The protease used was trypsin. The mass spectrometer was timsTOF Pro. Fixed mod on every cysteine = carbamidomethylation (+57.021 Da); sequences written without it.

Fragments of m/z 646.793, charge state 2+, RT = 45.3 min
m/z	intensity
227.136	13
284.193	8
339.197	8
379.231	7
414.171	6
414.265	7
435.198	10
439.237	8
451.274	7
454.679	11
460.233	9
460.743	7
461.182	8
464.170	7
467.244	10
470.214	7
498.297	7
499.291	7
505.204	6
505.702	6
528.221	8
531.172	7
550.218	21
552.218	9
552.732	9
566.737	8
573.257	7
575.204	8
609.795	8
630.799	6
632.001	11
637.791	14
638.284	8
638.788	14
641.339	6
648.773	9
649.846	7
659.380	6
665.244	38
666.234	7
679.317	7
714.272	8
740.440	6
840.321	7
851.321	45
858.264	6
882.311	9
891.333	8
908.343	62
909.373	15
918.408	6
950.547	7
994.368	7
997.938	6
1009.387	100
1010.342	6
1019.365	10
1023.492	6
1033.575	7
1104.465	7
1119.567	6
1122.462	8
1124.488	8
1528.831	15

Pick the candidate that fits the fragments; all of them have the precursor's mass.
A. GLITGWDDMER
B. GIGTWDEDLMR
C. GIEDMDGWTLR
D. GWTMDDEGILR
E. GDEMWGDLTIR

A = GLITGWDDMER.

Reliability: confident, 99%
Assigned peaks:
* 284.193 = b3
* 435.198 = y3
* 454.679 = y7++
* 505.204 = y8++
* 505.702 = y8++ M+1
* 550.218 = y4
* 552.732 = y9-H2O++
* 637.791 = parent-H2O++
* 638.284 = parent-NH3++
* 665.244 = y5
* 851.321 = y6
* 891.333 = y7-NH3
* 908.343 = y7
* 1009.387 = y8
* 1104.465 = y9-H2O
* 1122.462 = y9